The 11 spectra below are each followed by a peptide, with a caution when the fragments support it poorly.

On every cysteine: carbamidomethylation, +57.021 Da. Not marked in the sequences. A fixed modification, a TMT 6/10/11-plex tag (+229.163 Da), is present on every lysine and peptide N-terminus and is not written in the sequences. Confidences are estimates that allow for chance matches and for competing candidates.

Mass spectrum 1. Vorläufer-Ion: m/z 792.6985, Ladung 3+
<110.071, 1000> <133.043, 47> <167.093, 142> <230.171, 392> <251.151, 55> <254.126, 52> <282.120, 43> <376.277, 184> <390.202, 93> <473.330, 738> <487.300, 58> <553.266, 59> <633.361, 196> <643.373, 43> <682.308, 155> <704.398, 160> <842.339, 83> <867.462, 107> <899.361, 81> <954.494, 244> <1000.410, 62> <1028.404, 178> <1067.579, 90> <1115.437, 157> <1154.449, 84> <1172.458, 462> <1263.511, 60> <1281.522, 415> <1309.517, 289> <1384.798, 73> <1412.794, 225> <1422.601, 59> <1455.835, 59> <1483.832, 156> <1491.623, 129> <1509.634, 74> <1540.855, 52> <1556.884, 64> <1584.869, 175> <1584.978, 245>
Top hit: CYECGESGHLSYACPK, firm
Modifications: only the fixed ones
Source protein: Zinc finger CCHC-type and RNA-binding motif-containing protein 1 (ZCRB1, Q8TBF4)
Taxon: Homo sapiens
Residues the ladder does not order: none
Ion assignments: Imm-H = 110.071 | Imm-C(cam) = 133.043 | whole tag = 230.171 | int HL = 251.151 | int SGH = 282.120 | y1+ = 376.277 | b1+ = 390.202 | y2+ = 473.330 | b2+ = 553.266 | y3+ = 633.361 | b3+ = 682.308 | y4+ = 704.398 | b4+ = 842.339 | y5+ = 867.462 | b5+ = 899.361 | y6+ = 954.494 | a6+ = 1000.410 | b6+ = 1028.404 | y7+ = 1067.579 | b7+ = 1115.437 | b8-H2O+ = 1154.449 | b8+ = 1172.458 | a9+ = 1281.522 | b9+ = 1309.517 | b10+ = 1422.601 | b11-H2O+ = 1491.623 | b11+ = 1509.634

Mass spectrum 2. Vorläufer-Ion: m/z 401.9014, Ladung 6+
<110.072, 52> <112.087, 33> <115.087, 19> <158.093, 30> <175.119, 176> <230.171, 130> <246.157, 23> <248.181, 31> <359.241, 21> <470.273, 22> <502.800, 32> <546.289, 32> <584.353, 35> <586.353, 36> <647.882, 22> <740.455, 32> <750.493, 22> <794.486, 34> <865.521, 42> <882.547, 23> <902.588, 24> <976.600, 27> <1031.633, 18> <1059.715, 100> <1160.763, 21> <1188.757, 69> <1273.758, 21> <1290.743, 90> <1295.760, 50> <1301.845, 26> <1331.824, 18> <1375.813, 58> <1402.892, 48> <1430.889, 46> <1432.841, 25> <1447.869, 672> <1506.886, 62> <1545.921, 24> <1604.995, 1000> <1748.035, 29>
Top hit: RAEVHKVSRPENEQLR, tentative
Ion assignments: Imm-H = 110.072 | Imm-R-NH3 = 112.087 | y1-NH3+ = 158.093 | y1+ = 175.119 | whole tag = 230.171 | b3+ = 586.353 | b11-H2O++ = 865.521 | b11+ = 1748.035

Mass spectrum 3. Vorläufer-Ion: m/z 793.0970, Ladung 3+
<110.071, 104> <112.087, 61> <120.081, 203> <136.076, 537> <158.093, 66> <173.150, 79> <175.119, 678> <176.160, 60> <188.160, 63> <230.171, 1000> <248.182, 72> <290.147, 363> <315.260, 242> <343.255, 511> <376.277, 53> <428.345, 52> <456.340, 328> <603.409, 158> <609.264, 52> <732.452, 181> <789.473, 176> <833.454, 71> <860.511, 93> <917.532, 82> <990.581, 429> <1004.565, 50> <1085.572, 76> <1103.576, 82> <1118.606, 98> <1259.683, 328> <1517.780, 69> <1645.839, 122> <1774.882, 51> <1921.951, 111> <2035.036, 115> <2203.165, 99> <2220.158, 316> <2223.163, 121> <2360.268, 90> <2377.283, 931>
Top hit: LLFEGAGSNPGDKTLEDR, firm
Modifications: only the fixed ones
Source protein: V-type proton ATPase subunit d 1 (ATP6V0D1, P61421)
Taxon: Homo sapiens
Residues the ladder does not order: P10-D12, K13-E16
Ion assignments: Imm-R-NH3 = 112.087 | Imm-F = 120.081 | y1-NH3+ = 158.093 | y1+ = 175.119 | whole tag = 230.171 | y2+ = 290.147 | a1+ = 315.260 | b1+ = 343.255 | a2+ = 428.345 | b2+ = 456.340 | b3+ = 603.409 | b4+ = 732.452 | b5+ = 789.473 | b6+ = 860.511 | b7+ = 917.532 | y6+ = 990.581 | b8+ = 1004.565 | b9+ = 1118.606 | y9+ = 1259.683 | y12+ = 1517.780 | y14+ = 1645.839 | y15+ = 1774.882 | y16+ = 1921.951 | y17+ = 2035.036 | b17+ = 2203.165 | precursor+ = 2377.283

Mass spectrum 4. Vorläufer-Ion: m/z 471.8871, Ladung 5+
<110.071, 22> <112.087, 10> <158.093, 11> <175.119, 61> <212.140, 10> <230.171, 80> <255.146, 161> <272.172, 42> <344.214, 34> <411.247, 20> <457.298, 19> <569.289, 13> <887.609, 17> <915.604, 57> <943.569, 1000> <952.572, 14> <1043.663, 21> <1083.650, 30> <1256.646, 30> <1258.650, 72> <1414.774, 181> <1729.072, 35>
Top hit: NITKQTQSKIDVHR, good
Modifications: only the fixed ones
Residues the ladder does not order: T3-K4, T6-Q7, S8-D11, V12-H13
Ion assignments: Imm-H = 110.071 | Imm-R-NH3 = 112.087 | y1-NH3+ = 158.093 | y1+ = 175.119 | whole tag = 230.171 | b1+ = 344.214 | y3+ = 411.247 | b2+ = 457.298 | a4+ = 887.609 | b4+ = 915.604 | b5+ = 1043.663 | y7+ = 1083.650

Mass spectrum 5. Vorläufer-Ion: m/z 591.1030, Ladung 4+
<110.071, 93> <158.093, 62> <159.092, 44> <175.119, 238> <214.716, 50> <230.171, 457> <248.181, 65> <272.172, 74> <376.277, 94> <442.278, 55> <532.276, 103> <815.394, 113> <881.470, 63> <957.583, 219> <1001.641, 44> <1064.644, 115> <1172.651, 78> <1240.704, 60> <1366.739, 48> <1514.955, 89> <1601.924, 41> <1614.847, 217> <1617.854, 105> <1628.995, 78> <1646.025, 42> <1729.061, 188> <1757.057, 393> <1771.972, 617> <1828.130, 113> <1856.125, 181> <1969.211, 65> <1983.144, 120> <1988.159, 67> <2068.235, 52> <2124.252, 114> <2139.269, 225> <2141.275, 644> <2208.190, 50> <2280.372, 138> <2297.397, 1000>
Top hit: QKLEKAENQVLAM(+15.99)R, good
Modifications: oxidation on M13
Source protein: B-cell receptor-associated protein 31 (BCAP31, P51572)
Taxon: Homo sapiens
Residues the ladder does not order: Q1-E7, A12-M13
Ion assignments: y1-NH3+ = 158.093 | y1+ = 175.119 | whole tag = 230.171 | y4-CH4SO+ = 442.278 | b7+ = 1514.955 | b8+ = 1628.995 | a9+ = 1729.061 | b9+ = 1757.057 | a10+ = 1828.130 | b10+ = 1856.125 | b11+ = 1969.211

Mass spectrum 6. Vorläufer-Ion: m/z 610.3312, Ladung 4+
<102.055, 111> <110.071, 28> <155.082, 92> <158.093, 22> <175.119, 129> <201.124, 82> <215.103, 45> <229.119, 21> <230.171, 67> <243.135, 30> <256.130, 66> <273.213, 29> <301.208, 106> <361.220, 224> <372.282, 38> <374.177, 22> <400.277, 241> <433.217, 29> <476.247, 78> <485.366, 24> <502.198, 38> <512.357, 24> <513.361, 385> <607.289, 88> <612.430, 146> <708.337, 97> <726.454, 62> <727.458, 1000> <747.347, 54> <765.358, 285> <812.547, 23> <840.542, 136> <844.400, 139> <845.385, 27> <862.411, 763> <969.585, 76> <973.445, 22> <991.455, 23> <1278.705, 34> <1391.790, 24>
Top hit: IENLSNLHQLQMLELGSNR, tentative
Ion assignments: Imm-E = 102.055 | Imm-H = 110.071 | y1-NH3+ = 158.093 | y1+ = 175.119 | whole tag = 230.171 | y4+ = 433.217 | b9+ = 1278.705 | b10+ = 1391.790

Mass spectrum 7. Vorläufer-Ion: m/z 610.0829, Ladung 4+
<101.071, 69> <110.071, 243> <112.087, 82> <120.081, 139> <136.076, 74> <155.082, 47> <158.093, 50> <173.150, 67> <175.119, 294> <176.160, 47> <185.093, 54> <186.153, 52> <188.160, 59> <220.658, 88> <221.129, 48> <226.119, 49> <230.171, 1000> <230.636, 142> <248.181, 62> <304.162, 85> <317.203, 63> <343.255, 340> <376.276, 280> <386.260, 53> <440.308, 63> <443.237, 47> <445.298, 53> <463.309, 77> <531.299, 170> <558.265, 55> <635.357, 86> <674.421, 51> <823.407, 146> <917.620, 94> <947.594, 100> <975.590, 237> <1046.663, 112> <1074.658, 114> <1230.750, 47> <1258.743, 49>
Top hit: SVDSKVPSLQDTFDRER, firm
Modifications: only the fixed ones
Source protein: Mitochondria-eating protein (SPATA18, Q8TC71)
Taxon: Homo sapiens
Residues the ladder does not order: V2-D3, S4-K5, P7-S8, L9-D11, T12-D14
Ion assignments: Imm-Q = 101.071 | Imm-R-NH3 = 112.087 | Imm-F = 120.081 | y1-NH3+ = 158.093 | y1+ = 175.119 | whole tag = 230.171 | y3++ = 230.636 | y2+ = 304.162 | b1+ = 317.203 | y3-NH3+ = 443.237 | b3+ = 531.299 | y4-NH3+ = 558.265 | y6+ = 823.407 | a5+ = 947.594 | b5+ = 975.590 | a6+ = 1046.663 | b6+ = 1074.658 | a8+ = 1230.750 | b8+ = 1258.743

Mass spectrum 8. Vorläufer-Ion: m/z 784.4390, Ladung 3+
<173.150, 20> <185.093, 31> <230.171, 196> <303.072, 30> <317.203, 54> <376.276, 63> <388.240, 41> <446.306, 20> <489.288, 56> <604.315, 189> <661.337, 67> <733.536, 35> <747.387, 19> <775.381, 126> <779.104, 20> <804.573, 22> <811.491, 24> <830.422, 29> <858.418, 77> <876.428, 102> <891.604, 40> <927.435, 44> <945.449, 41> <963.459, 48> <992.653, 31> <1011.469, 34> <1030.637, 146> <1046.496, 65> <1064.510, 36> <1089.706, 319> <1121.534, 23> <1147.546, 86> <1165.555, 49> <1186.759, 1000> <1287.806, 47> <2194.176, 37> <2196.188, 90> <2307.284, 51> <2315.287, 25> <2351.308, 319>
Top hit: SATDGNTSTTPPTSAKK, firm
Modifications: only the fixed ones
Source protein: Cullin-4B (CUL4B, Q13620)
Taxon: Homo sapiens
Residues the ladder does not order: none
Ion assignments: whole tag = 230.171 | b1+ = 317.203 | y1+ = 376.276 | b2+ = 388.240 | y4++ = 446.306 | b3+ = 489.288 | b4+ = 604.315 | b5+ = 661.337 | y2+ = 733.536 | a6+ = 747.387 | b6+ = 775.381 | y3+ = 804.573 | int PPTSAK = 811.491 | b7-H2O+ = 858.418 | b7+ = 876.428 | y4+ = 891.604 | b8-H2O+ = 945.449 | b8+ = 963.459 | y5+ = 992.653 | b9-H2O+ = 1046.496 | b9+ = 1064.510 | y6+ = 1089.706 | b10-H2O+ = 1147.546 | b10+ = 1165.555 | y7+ = 1186.759 | y8+ = 1287.806 | precursor+ = 2351.308

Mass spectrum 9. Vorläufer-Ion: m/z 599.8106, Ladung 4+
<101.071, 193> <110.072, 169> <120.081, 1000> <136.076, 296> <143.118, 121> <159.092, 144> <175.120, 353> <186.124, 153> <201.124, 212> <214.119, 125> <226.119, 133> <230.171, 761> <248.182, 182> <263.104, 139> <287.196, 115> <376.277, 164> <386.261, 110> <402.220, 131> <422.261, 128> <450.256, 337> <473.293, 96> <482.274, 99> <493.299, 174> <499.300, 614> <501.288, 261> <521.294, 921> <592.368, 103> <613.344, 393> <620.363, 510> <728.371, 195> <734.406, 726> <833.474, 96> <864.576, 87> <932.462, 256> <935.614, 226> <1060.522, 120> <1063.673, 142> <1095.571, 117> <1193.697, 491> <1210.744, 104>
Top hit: GYAVNVFDIQQGFDNPQVR, firm
Modifications: only the fixed ones
Source protein: Sterol-4-alpha-carboxylate 3-dehydrogenase, decarboxylating (NSDHL, Q15738)
Taxon: Homo sapiens
Residues the ladder does not order: F7-D8, I9-Q10, G12-F13, P16-V18
Ion assignments: Imm-Q = 101.071 | Imm-F = 120.081 | Imm-Y = 136.076 | y1+ = 175.120 | int VN-CO = 186.124 | int VN = 214.119 | int PQ = 226.119 | whole tag = 230.171 | int FD = 263.104 | b1+ = 287.196 | a2+ = 422.261 | b2+ = 450.256 | y4-NH3+ = 482.274 | a3+ = 493.299 | y4+ = 499.300 | b3+ = 521.294 | a4+ = 592.368 | y5+ = 613.344 | b4+ = 620.363 | y6+ = 728.371 | b5+ = 734.406 | b6+ = 833.474 | y8+ = 932.462 | y9+ = 1060.522 | b8+ = 1095.571

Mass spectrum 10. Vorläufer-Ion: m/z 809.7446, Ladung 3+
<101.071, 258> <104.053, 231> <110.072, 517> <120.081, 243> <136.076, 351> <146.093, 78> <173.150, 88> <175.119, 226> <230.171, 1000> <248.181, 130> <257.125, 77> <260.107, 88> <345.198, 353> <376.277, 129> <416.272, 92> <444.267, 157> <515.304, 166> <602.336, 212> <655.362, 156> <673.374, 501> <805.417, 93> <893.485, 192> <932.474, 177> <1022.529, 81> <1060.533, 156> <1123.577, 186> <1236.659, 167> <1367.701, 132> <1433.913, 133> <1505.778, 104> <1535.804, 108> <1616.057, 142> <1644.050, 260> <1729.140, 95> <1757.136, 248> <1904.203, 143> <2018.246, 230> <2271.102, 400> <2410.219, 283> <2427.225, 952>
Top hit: DVASAMQQMLTESCKNR, firm
Modifications: only the fixed ones
Source protein: E3 ubiquitin-protein ligase LRSAM1 (LRSAM1, Q6UWE0)
Taxon: Homo sapiens
Residues the ladder does not order: M6-Q7, S13-N16
Ion assignments: Imm-Q = 101.071 | Imm-M = 104.053 | y1+ = 175.119 | whole tag = 230.171 | b1+ = 345.198 | a2+ = 416.272 | b2+ = 444.267 | b3+ = 515.304 | b4+ = 602.336 | b5-H2O+ = 655.362 | b5+ = 673.374 | y5+ = 893.485 | b7+ = 932.474 | y6+ = 1022.529 | b8+ = 1060.533 | y7+ = 1123.577 | y8+ = 1236.659 | y9+ = 1367.701 | precursor+ = 2427.225

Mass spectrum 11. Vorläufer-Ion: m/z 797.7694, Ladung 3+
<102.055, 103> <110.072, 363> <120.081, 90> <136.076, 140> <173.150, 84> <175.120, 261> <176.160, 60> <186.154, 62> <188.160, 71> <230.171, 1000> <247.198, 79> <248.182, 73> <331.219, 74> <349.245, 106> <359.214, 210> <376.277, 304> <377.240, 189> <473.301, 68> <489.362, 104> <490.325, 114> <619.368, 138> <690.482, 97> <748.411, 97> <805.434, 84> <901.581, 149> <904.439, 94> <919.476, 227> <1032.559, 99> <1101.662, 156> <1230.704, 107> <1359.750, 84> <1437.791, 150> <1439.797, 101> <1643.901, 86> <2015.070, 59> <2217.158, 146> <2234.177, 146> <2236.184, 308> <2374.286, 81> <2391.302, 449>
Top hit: FLEEGNLEEAEIQKQR, firm
Modifications: only the fixed ones
Source protein: Oxysterol-binding protein-related protein 3 (OSBPL3, Q9H4L5)
Taxon: Homo sapiens
Residues the ladder does not order: A10-E11, I12-Q15
Ion assignments: Imm-E = 102.055 | Imm-F = 120.081 | y1+ = 175.120 | whole tag = 230.171 | a1+ = 349.245 | b1+ = 377.240 | b2+ = 490.325 | b3+ = 619.368 | b4+ = 748.411 | b5+ = 805.434 | y5+ = 901.581 | b6+ = 919.476 | b7+ = 1032.559 | y7+ = 1101.662 | y8+ = 1230.704 | y9+ = 1359.750 | y12+ = 1643.901 | y15+ = 2015.070 | precursor+ = 2391.302

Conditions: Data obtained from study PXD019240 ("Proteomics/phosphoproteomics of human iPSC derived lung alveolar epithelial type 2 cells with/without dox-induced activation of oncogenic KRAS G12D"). The sample was taken from Homo sapiens. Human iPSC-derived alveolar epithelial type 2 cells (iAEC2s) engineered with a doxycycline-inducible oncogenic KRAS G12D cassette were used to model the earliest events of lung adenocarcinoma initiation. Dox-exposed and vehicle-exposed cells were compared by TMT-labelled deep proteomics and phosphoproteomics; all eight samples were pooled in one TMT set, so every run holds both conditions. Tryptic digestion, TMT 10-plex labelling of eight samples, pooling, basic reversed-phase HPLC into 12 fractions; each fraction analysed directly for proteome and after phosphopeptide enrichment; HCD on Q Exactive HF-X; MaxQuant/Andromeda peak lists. Proteins were proteolysed with trypsin. Mass spectrometer: Q Exactive HF-X. The peak lists were processed by MaxQuant, which moves fragments of known charge to their 1+ m/z.